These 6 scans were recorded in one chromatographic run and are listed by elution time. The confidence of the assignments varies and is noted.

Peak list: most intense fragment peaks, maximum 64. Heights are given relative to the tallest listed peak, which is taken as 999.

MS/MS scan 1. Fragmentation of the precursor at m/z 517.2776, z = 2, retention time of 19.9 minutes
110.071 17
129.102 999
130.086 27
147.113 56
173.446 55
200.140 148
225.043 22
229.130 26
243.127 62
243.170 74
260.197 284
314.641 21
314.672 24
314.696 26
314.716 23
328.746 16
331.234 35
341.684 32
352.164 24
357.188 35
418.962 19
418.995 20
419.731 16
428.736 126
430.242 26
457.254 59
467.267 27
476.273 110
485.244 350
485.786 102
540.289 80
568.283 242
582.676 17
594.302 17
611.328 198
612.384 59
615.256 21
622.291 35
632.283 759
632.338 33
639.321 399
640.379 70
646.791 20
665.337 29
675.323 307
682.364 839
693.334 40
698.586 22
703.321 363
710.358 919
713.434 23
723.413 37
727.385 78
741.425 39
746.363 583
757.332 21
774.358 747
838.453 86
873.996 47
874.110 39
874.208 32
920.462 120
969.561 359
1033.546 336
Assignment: REAQM(+15.99)AAKL (firm)
Calculated mass: 1032.5386 Da
Bond coverage: 5 of 8
Protein match: Stathmin (STMN1, P16949)
Labelled peaks: y2 (260.197); y3 (331.234); b3 (357.188); b4 (485.244); b4++ (243.127); b5 (632.283); b6 (703.321); b6++ (352.164); b7 (774.358); y2-NH3 (243.170); b5-CH4SO (568.283); b5-NH3 (615.256); b6-CH4SO (639.321); b7-CH4SO (710.358); b7-NH3 (757.332); b8-CH4SO (838.453); a4 (457.254); a6 (675.323); a7 (746.363); precursor (1033.546)

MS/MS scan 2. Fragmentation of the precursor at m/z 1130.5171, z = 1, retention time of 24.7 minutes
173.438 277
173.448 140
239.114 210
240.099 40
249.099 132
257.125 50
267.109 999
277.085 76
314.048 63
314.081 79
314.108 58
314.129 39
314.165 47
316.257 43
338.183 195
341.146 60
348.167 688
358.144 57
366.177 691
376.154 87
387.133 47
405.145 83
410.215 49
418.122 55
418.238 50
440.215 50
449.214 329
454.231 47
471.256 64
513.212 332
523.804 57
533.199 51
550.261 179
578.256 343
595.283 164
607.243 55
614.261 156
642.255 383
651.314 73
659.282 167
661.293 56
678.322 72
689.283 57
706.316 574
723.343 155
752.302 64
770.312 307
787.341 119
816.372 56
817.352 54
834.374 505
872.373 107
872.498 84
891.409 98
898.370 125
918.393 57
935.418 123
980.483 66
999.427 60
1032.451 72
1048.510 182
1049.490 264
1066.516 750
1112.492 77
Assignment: HEVM(+15.99)EQQTL (tentative); or HEVM(+15.99)EQQTI (tentative)
Labelled peaks (best match): b2 (267.109); b3 (366.177); b4 (513.212); b5 (642.255); b6 (770.312); b7 (898.370); b8 (999.427); y4-H2O (471.256); b4-CH4SO (449.214); b5-CH4SO (578.256); b6-CH4SO (706.316); b6-H2O (752.302); b7-CH4SO (834.374); b8-CH4SO (935.418); a2 (239.114); a3 (338.183); a5 (614.261); precursor-CH4SO (1066.516); int EVM(+15.99)-H2O (358.144); int EVM(+15.99) (376.154); int M(+15.99)EQ-H2O (387.133); int M(+15.99)EQ (405.145); int M(+15.99)EQQ (533.199)

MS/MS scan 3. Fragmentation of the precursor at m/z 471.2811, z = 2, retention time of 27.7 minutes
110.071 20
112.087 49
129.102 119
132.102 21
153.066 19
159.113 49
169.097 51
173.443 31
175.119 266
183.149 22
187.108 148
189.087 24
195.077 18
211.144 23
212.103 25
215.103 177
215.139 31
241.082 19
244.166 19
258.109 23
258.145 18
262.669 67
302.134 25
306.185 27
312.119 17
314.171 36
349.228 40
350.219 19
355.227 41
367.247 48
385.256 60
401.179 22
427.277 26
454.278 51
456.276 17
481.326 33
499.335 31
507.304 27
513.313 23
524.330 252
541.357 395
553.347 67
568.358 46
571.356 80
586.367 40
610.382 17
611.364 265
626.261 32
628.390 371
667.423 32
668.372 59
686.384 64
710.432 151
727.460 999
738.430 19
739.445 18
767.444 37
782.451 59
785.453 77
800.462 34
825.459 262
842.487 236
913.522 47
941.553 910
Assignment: VDVSPLRR (good)
Calculated mass: 940.5454 Da
Bond coverage: 5 of 7
Protein match: Small ribosomal subunit protein uS7 (RPS5, P46782)
Labelled peaks: y1 (175.119); y4 (541.357); y5 (628.390); y6 (727.460); y7 (842.487); b2 (215.103); b3 (314.171); b7 (767.444); y3-NH3 (427.277); y4-NH3 (524.330); y4-NH3++ (262.669); y5-H2O (610.382); y5-NH3 (611.364); y5-NH3++ (306.185); y6-NH3 (710.432); y6-H2O++ (355.227); y7-NH3 (825.459); a2 (187.108); a7 (739.445); precursor (941.553); int PL-CO (183.149); int PL (211.144); int DVS (302.134); int PLR (367.247); int SPLR (454.278); imm(R-NH3) (112.087)

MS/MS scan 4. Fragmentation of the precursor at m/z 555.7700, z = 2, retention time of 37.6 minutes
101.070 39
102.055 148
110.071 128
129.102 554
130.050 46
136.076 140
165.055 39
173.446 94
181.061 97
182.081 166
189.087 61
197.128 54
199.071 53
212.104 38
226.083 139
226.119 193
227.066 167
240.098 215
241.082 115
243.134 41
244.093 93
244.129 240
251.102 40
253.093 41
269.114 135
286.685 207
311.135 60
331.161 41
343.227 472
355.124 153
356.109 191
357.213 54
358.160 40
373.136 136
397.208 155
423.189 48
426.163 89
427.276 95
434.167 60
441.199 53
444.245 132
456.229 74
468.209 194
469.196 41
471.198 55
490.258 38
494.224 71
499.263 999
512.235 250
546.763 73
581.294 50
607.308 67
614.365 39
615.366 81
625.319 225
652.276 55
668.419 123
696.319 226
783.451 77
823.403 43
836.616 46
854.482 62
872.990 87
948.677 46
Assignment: QDEIIDKSY (firm)
Calculated mass: 1109.5241 Da
Bond coverage: 7 of 8
Protein match: Sorting nexin-3 (SNX3, O60493)
Labelled peaks: y1 (182.081); y2 (269.114); y3 (397.208); y4 (512.235); y5 (625.319); b2 (244.093); b3 (373.136); y2-H2O (251.102); y4-H2O (494.224); y5-H2O (607.308); b2-H2O (226.083); b2-NH3 (227.066); b3-H2O (355.124); b3-NH3 (356.109); b4-H2O (468.209); b4-NH3 (469.196); b5-H2O (581.294); b6-H2O (696.319); b8-H2O++ (456.229); a1 (101.070); precursor-H2O++ (546.763); int DKS (331.161); int IDK (357.213); int DEI (358.160); int IDKS (444.245); imm(E) (102.055); imm(Y) (136.076)

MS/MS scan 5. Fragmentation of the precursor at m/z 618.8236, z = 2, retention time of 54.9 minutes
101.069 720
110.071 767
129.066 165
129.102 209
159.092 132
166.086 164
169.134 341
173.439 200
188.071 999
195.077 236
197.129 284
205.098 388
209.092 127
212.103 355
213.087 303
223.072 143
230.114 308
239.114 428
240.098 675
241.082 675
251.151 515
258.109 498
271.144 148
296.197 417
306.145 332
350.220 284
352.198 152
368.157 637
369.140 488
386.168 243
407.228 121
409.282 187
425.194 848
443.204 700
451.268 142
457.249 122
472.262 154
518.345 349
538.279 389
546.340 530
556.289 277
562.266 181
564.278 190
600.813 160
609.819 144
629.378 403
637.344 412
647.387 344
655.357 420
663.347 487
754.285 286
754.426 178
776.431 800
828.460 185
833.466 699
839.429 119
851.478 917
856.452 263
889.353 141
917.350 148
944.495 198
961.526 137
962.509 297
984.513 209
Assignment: QEQPVVLHTW (firm)
Calculated mass: 1235.6299 Da
Bond coverage: 8 of 9
Protein match: Zinc finger ZZ-type and EF-hand domain-containing protein 1 (ZZEF1, O43149)
Labelled peaks: y1 (205.098); y2 (306.145); y3 (443.204); y4 (556.289); y5 (655.357); y6 (754.426); y7 (851.478); b2 (258.109); b3 (386.168); y3-H2O (425.194); y4-H2O (538.279); y5-H2O (637.344); y7-H2O (833.466); y8-H2O (961.526); y8-NH3 (962.509); b2-H2O (240.098); b2-NH3 (241.082); b3-H2O (368.157); b3-NH3 (369.140); b5-H2O (564.278); b6-H2O (663.347); b7-H2O (776.431); b8-H2O++ (457.249); a1 (101.069); a2 (230.114); precursor-H2O++ (609.819); int PV-CO (169.134); int PV (197.129); int HT (239.114); int LH (251.151); int PVV (296.197); int VLH (350.220); int LHT (352.198); int PVVL (409.282); int VLHT (451.268); int PVVLH (546.340); int PVVLHT (647.387); imm(H) (110.071); imm(W) (159.092)

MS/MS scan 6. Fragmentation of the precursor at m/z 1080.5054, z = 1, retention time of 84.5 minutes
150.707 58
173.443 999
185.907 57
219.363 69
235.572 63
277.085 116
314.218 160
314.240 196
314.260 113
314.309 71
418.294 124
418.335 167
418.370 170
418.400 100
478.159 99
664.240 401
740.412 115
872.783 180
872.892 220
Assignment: M(+15.99)ESNWVSLV (good)
Calculated mass: 1079.4957 Da
Bond coverage: 3 of 8
Protein match: Pre-mRNA-splicing factor SPF27 (BCAS2, O75934)
Labelled peaks: b2 (277.085); b4 (478.159); b5 (664.240)

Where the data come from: The sample analysed here came from Homo sapiens. Enzyme: none (no digestion step). The peptides were measured on Orbitrap Fusion.